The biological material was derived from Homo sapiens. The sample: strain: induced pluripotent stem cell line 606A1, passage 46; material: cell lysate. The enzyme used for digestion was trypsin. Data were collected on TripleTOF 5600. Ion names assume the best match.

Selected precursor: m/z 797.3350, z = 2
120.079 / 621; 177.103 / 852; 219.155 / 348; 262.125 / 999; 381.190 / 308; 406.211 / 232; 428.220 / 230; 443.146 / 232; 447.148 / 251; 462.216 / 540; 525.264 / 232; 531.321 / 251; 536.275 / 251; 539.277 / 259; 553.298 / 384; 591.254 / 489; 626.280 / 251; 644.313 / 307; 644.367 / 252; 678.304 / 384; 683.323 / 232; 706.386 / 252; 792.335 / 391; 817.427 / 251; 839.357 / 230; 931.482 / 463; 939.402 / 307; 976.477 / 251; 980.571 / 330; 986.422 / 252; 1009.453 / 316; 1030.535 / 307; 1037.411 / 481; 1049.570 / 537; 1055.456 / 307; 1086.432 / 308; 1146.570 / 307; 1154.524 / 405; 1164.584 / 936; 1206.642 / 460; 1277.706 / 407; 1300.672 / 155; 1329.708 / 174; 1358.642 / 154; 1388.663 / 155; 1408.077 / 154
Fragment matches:
678.304 y6
792.335 y7 +N
591.254 b6
986.422 y9-NH3
Leading candidate: LGM[Oxidation]SADPNNEDATDK (0.60)
Observed mass: 1592.655 Da